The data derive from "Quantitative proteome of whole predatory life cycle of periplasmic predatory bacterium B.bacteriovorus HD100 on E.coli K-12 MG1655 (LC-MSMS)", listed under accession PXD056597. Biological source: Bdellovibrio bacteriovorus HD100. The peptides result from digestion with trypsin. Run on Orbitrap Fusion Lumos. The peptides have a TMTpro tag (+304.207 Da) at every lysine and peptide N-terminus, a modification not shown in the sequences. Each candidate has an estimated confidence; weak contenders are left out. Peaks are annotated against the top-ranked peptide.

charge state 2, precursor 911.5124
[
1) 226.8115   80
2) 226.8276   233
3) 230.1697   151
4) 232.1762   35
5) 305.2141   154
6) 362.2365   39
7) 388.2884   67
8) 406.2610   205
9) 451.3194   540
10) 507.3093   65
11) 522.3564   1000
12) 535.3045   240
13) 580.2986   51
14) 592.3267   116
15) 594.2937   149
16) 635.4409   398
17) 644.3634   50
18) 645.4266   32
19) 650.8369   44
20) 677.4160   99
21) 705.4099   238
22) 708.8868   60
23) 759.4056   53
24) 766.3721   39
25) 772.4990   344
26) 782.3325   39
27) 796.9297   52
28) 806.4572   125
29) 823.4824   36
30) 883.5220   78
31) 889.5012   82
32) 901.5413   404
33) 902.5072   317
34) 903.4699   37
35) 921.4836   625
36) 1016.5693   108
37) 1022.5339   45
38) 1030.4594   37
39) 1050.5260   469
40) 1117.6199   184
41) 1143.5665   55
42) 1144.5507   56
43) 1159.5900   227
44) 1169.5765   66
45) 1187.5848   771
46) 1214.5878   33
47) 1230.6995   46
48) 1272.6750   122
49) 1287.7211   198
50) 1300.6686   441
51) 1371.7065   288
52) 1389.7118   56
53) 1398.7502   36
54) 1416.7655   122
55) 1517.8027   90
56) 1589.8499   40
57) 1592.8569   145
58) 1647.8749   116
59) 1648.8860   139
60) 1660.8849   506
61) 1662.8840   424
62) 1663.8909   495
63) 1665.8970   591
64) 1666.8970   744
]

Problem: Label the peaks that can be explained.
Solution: 451.3194 = y1+ +K, 522.3564 = y2+ +A, 635.4409 = y3+ +I, 772.4990 = y4+ +H, 901.5413 = y5+ +E, 1016.5693 = y6+ +D, 1117.6199 = y7+ +T, 1230.6995 = y8+ +L, 1287.7211 = y9+ +G, 644.3634 = y9++, 1416.7655 = y10+ +E, 708.8868 = y10++, 406.2610 = b1+ +T, 535.3045 = b2+ +E, 592.3267 = b3+ +G, 705.4099 = b4+ +L, 806.4572 = b5+ +T, 921.4836 = b6+ +D, 1050.5260 = b7+ +E, 1187.5848 = b8+ +H, 594.2937 = b8++, 1300.6686 = b9+ +I, 650.8369 = b9++, 1371.7065 = b10+ +A, 1398.7502 = y10-H2O+, 903.4699 = b6-H2O+, 1169.5765 = b8-H2O+, 507.3093 = a2+, 677.4160 = a4+, 1022.5339 = a7+, 1159.5900 = a8+, 1272.6750 = a9+, 902.5072 = precursor-H2O++, 305.2141 = whole tag

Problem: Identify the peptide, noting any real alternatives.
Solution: TEGLTDEHIAK
Confidence: confident
Also possible: none close

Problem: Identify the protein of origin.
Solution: Small ribosomal subunit protein uS13 (rpsM, Q6MJ33), residues 45 to 55.

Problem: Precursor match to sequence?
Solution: Expected m/z 911.5137; deviation -1.5 ppm.

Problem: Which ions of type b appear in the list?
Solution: b1, b2, b3, b4, b5, b6, b7, b8, b9 and b10.